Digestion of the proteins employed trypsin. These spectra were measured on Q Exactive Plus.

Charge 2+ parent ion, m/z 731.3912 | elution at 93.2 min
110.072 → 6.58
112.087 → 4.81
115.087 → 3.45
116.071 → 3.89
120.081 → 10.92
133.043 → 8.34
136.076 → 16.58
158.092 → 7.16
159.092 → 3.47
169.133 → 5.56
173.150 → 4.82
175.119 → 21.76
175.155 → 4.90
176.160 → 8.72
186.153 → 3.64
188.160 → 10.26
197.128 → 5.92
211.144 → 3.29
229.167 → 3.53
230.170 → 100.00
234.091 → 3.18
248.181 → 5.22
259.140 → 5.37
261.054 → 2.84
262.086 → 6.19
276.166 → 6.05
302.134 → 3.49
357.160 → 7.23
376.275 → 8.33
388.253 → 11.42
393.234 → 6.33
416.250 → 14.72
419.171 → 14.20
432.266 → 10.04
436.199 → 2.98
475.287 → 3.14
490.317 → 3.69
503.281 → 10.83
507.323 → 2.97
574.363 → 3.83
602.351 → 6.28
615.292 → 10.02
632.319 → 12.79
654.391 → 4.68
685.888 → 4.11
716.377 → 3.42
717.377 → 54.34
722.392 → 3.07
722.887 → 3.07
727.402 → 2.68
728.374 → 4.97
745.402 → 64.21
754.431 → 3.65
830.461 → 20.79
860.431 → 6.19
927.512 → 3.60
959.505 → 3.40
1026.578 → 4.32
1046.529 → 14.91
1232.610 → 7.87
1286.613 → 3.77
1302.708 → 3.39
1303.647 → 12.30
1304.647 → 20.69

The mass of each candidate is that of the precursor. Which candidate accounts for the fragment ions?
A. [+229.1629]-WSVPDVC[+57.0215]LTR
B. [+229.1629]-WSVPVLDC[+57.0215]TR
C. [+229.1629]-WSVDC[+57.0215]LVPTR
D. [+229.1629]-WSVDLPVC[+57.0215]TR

Choice D, [+229.1629]-WSVDLPVC[+57.0215]TR.

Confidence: very high
Fragment ions: 175.119 [y1], 276.166 [y2], 436.199 [y3], 632.319 [y5], 745.402 [y6], 860.431 [y7], 959.505 [y8], 1046.529 [y9], 416.250 [b1], 503.281 [b2], 602.351 [b3], 717.377 [b4], 830.461 [b5], 927.512 [b6], 1026.578 [b7], 158.092 [y1-NH3], 259.140 [y2-NH3], 419.171 [y3-NH3], 615.292 [y5-NH3], 728.374 [y6-NH3], 388.253 [a1], 475.287 [a2], 169.133 [int(PV-CO)], 197.128 [int(PV)], 211.144 [int(LP)], 234.091 [int(C[+57.0215]T-CO)], 262.086 [int(C[+57.0215]T)], 302.134 [int(SVD)], 357.160 [int(PVC[+57.0215])], 112.087 [imm R-NH3], 133.043 [imm C(cam)], 159.092 [imm W], 230.170 [intact tag]